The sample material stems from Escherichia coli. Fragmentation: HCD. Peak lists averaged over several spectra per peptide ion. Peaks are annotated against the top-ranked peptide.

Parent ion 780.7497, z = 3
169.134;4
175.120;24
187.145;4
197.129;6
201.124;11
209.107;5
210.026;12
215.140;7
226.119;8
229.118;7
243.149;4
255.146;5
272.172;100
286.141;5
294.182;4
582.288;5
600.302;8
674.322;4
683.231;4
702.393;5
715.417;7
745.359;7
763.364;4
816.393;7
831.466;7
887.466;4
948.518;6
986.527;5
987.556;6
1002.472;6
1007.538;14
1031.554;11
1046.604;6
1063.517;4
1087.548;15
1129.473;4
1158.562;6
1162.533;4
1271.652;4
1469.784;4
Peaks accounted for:
175.120,y1+ +R
272.172,y2+ +P
1031.554,y9+
229.118,b2+ +VE
600.302,b5+ +NKE
255.146,y2-NH3+
582.288,b5-H2O+
201.124,a2+
169.134,int PV-CO
187.145,int TI-CO
197.129,int PV
215.140,int TI
243.149,int NK
Peptide: VENKEVVIGFGHPVYTIADPR [highly likely]
Mods: none
Elemental formula: C107H166N28O31
Calculated mass: 2339.2274 Da
Stretches of unproven order: V1-E2, N3-E5, V6-H12, P13-D19